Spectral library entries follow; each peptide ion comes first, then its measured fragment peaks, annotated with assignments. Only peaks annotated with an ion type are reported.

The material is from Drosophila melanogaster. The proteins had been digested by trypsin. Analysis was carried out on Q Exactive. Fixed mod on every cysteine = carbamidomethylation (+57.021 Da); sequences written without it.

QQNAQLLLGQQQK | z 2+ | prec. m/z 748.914
#1 101.070 : 22% a(1)
#2 129.102 : 14% y(1)-H2O
#3 147.113 : 10% y(1)
#4 186.087 : 10% int. NA
#5 239.114 : 18% b(2)-H2O
#6 240.098 : 31% b(2)-NH3
#7 257.124 : 23% b(2)
#8 258.145 : 11% y(2)-NH3
#9 314.147 : 12% int. QNA
#10 353.157 : 12% b(3)-H2O
#11 354.140 : 71% b(3)-NH3
#12 385.219 : 14% y(3)-H2O
#13 386.203 : 14% y(3)-NH3
#14 403.231 : 10% y(3)
#15 424.192 : 10% b(4)-H2O
#16 425.177 : 74% b(4)-NH3
#17 442.205 : 13% b(4)
#18 552.254 : 17% b(5)-H2O
#19 553.236 : 16% b(5)-NH3
#20 588.310 : 100% y(5)
#21 665.332 : 13% b(6)-H2O
#22 666.323 : 52% b(6)-NH3
#23 701.392 : 85% y(6)
#24 739.907 : 41% parent-H2O^2
#25 740.409 : 80% parent-NH3^2
#26 778.416 : 21% b(7)-H2O
#27 814.477 : 74% y(7)
#28 927.557 : 43% y(8)
#29 1038.583 : 11% y(9)-NH3
#30 1055.609 : 23% y(9)
#31 1126.665 : 16% y(10)
#32 1240.683 : 15% y(11)
Probability: 99%

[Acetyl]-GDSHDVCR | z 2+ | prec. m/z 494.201
#1 110.072 : 60% Imm-H
#2 112.087 : 5% Imm-R-NH3
#3 158.093 : 6% y(1)-NH3
#4 175.119 : 17% y(1)
#5 197.103 : 3% int. SH-CO
#6 215.067 : 17% b(2)
#7 225.099 : 15% int. SH
#8 253.093 : 7% int. HD
#9 274.103 : 3% a(3)
#10 318.123 : 4% y(2)-NH3
#11 335.151 : 15% y(2)
#12 340.125 : 3% int. DSH
#13 343.656 : 34% y(5)^2
#14 387.172 : 21% y(6)^2
#15 411.162 : 8% a(4)
#16 417.192 : 3% y(3)-NH3
#17 421.144 : 4% b(4)-H2O
#18 434.219 : 51% y(3)
#19 439.158 : 5% b(4)
#20 444.685 : 4% y(7)^2
#21 532.219 : 3% y(4)-NH3
#22 549.245 : 100% y(4)
#23 554.184 : 18% b(5)
#24 653.251 : 5% b(6)
#25 686.301 : 31% y(5)
Probability: 99%

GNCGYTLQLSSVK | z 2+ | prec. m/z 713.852
#1 101.070 : 15% Imm-Q
#2 129.103 : 48% y(1)-H2O
#3 130.086 : 28% y(1)-NH3
#4 133.043 : 43% Imm-C(cam)
#5 136.076 : 100% Imm-Y
#6 147.113 : 34% y(1)
#7 172.072 : 24% b(2)
#8 420.245 : 30% y(4)
#9 533.331 : 19% y(5)
#10 661.384 : 35% y(6)
#11 774.470 : 49% y(7)
#12 1038.583 : 27% y(9)
#13 1095.604 : 38% y(10)
Probability: 99%

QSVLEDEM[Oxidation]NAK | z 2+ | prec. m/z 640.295
#1 101.071 : 21% a(1)
#2 129.102 : 24% y(1)-H2O
#3 130.086 : 14% y(1)-NH3
#4 147.113 : 12% y(1)
#5 188.103 : 15% a(2)
#6 198.087 : 19% b(2)-H2O
#7 216.098 : 24% b(2)
#8 218.148 : 19% y(2)
#9 243.134 : 11% int. LE
#10 297.155 : 35% b(3)-H2O
#11 298.138 : 19% b(3)-NH3
#12 631.289 : 73% parent-H2O^2
#13 659.300 : 19% y(6)-CH4SO
#14 723.296 : 32% y(6)
#15 852.338 : 46% y(7)
#16 965.415 : 100% y(8)
Probability: 99%

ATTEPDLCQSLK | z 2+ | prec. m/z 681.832
#1 129.102 : 2% y(1)-H2O
#2 145.097 : 4% a(2)
#3 147.113 : 3% y(1)
#4 155.082 : 3% b(2)-H2O
#5 173.092 : 5% b(2)
#6 185.092 : 4% int. PD-CO
#7 203.103 : 5% int. TT
#8 213.087 : 9% int. PD
#9 231.098 : 6% int. TE
#10 256.129 : 14% b(3)-H2O
#11 274.140 : 1% b(3)
#12 347.228 : 4% y(3)
#13 385.172 : 6% b(4)-H2O
#14 403.181 : 2% b(4)
#15 475.286 : 2% y(4)
#16 614.261 : 2% int. PDLCQ
#17 635.321 : 7% y(5)
#18 748.402 : 11% y(6)
#19 863.429 : 6% y(7)
#20 943.453 : 1% y(8)-NH3
#21 960.483 : 100% y(8)
#22 1071.502 : 1% y(9)-H2O
#23 1089.515 : 4% y(9)
#24 1190.573 : 4% y(10)
Probability: 99%

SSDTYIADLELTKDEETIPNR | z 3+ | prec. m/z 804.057
#1 136.076 : 12% Imm-Y
#2 147.076 : 10% a(2)
#3 175.071 : 12% b(2)
#4 175.119 : 16% y(1)
#5 187.144 : 11% int. LT-CO
#6 197.128 : 16% int. LT-H2O
#7 215.139 : 11% int. LT
#8 272.088 : 11% b(3)-H2O
#9 373.133 : 12% b(4)-H2O
#10 386.215 : 40% y(3)
#11 391.145 : 15% b(4)
#12 458.260 : 16% int. LTKD
#13 536.198 : 12% b(5)-H2O
#14 554.205 : 6% b(5)
#15 600.343 : 9% y(5)
#16 858.433 : 7% y(7)
#17 872.439 : 31% y(15)^2
#18 973.450 : 18% y(8)
#19 1061.020 : 7% y(18)^2
#20 1101.534 : 13% y(9)
#21 1202.582 : 25% y(10)
#22 1672.826 : 22% y(14)
#23 1856.964 : 100% y(16)
#24 2019.998 : 45% y(17)
Probability: 99%